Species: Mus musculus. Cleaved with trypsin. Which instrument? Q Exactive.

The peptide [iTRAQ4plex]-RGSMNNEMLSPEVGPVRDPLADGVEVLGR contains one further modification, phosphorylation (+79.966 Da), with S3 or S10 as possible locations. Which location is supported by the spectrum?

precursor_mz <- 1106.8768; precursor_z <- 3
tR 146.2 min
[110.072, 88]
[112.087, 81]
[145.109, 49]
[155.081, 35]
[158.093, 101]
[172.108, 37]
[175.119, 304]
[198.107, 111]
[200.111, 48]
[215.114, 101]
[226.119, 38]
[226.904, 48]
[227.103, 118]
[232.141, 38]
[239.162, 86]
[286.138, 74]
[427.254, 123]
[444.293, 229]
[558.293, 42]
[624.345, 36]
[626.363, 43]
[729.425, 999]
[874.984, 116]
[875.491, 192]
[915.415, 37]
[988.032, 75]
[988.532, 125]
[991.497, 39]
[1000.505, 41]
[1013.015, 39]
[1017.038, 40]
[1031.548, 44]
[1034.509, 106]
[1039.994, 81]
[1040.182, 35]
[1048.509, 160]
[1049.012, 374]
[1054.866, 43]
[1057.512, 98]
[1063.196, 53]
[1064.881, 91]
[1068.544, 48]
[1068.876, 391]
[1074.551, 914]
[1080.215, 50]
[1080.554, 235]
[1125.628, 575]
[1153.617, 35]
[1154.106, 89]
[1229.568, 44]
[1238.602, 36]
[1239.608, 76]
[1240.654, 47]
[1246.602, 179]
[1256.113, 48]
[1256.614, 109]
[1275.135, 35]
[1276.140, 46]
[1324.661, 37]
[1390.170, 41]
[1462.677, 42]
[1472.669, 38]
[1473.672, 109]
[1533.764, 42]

y20++ at 1031.548 and y22++ at 1153.617 can be explained by S3 but not by S10. So it is S3: [iTRAQ4plex]-RGS[Phospho]MNNEMLSPEVGPVRDPLADGVEVLGR.

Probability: 95%
Marked peaks: 112.087 [R-NH3 immonium], 145.109 [whole tag], 155.081 [int(GP)], 158.093 [y1-NH3], 175.119 [y1], 215.114 [y2-NH3], 227.103 [int(PE)], 232.141 [y2], 286.138 [int(EVG)], 427.254 [b3-H3PO4], 444.293 [y4], 558.293 [b4-H3PO4], 729.425 [y7], 874.984 [y17++], 875.491 [y17++ isotope], 915.415 [b7-H3PO4], 988.032 [y19++], 988.532 [y19++ isotope], 1031.548 [y20++], 1039.994 [b17++], 1048.509 [b18-H3PO4++], 1049.012 [b18-H3PO4++ isotope], 1125.628 [y11], 1153.617 [y22++], 1229.568 [b21-NH3++], 1240.654 [y12], 1324.661 [b24-H3PO4++], 1472.669 [b12-H3PO4]